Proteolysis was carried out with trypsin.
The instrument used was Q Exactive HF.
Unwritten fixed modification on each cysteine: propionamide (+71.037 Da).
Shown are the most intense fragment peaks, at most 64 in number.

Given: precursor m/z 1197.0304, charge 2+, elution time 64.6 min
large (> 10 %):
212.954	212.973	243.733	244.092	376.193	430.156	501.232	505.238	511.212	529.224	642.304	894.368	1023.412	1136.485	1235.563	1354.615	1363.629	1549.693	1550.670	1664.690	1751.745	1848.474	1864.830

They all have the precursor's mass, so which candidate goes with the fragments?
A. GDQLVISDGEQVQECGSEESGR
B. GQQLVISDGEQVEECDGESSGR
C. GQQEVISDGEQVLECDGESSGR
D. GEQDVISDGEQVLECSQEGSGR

Choose D, GEQDVISDGEQVLECSQEGSGR.

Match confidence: almost certain
What each peak is: 244.092 [QD internal], 376.193 [y4], 430.156 [b4], 501.232 [a5], 505.238 [y5], 511.212 [b5-H2O], 529.224 [b5], 642.304 [b6], 894.368 [y8], 1023.412 [y9], 1136.485 [y10], 1235.563 [y11], 1363.629 [y12], 1549.693 [y14], 1664.690 [y15], 1751.745 [y16], 1864.830 [y17]